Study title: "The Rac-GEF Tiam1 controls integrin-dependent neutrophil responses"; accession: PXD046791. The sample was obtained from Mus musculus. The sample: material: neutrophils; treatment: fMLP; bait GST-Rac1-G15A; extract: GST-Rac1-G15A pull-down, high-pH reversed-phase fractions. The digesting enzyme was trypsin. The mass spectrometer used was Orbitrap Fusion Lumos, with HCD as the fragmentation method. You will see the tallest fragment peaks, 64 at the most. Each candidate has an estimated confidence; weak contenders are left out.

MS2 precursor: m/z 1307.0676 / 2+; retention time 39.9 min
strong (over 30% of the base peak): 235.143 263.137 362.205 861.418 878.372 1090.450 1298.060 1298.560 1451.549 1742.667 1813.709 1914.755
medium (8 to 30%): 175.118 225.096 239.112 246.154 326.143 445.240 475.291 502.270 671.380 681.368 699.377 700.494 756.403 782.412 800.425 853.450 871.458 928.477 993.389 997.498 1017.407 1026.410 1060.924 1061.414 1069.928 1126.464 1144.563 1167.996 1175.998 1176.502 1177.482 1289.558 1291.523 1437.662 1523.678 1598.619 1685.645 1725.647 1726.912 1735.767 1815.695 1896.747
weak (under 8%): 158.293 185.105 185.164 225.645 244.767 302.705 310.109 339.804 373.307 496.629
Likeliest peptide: YVVISHTAGSFC[+57.0215]NSPDSC[+57.0215]EQQAR
Conf.: 0.99
Competing matches: none
Modifications: carbamidomethylation on C12 and carbamidomethylation on C18
Molecular formula: C108H165N33O39S2
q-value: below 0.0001
Neutral mass: 2612.121 Da
What each peak is:
175.118	y1
225.096	SH internal
235.143	a2
239.112	HT internal
246.154	y2
263.137	b2
326.143	SHT internal
362.205	b3
475.291	b4
502.270	y4
671.380	a6
681.368	b6-H2O
699.377	b6
782.412	b7-H2O
800.425	b7
853.450	b8-H2O
871.458	b8
878.372	y7
928.477	b9
993.389	y8
997.498	b10-H2O
1017.407	y18-H2O++
1026.410	y18++
1060.924	y19-H2O++
1061.414	y19-NH3++
1069.928	y19++
1090.450	y9
1126.464	y20++
1144.563	b11-H2O
1175.998	y21++
1176.502	y21++ 13C
1177.482	y10
1291.523	y11
1298.060	prec-H2O++
1298.560	prec-NH3++
1451.549	y12
1523.678	b14
1598.619	y13
1685.645	y14
1725.647	y15-NH3
1735.767	b16
1742.667	y15
1813.709	y16
1896.747	y17-H2O
1914.755	y17